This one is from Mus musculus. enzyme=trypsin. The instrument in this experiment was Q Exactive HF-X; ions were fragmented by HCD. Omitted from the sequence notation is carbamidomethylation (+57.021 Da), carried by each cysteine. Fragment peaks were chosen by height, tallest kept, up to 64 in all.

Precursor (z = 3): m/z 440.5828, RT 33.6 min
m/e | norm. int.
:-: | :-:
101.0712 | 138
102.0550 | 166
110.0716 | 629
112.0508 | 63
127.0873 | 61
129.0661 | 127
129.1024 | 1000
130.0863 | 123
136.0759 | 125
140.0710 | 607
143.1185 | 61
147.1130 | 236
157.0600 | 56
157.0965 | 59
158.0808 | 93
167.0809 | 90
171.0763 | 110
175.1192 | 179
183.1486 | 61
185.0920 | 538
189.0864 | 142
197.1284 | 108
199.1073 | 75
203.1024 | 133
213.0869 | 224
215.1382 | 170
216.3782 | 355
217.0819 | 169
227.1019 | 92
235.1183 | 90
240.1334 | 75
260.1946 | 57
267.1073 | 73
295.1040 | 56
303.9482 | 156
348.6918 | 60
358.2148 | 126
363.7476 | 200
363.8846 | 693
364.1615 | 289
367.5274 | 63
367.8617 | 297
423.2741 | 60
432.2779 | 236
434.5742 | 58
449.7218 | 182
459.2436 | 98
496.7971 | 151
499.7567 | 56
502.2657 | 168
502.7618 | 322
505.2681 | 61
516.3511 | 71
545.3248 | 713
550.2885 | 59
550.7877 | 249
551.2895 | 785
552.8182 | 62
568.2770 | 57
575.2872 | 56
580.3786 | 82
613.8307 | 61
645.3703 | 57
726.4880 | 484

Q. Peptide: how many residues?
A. 11 residues in total.

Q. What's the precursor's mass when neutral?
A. In daltons, 1318.727, from (m/z − 1.00728) × 3.

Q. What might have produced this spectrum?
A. ETPEHPLKQLK (99%)

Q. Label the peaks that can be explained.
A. 129.1024 y1-H2O; 545.3248 y9++; 363.8846 y9+++; 110.0716 immonium H; 726.4880 y6; 364.1615 PEH internal; 432.2779 y7++; 147.1130 y1; 213.0869 b2-H2O; 363.7476 y6++; 102.0550 a1; 496.7971 y8++; 101.0712 immonium Q; 203.1024 a2; 130.0863 y1-NH3; 580.3786 PLKQL internal; 516.3511 y4; 434.5742 parent-H2O+++; 260.1946 y2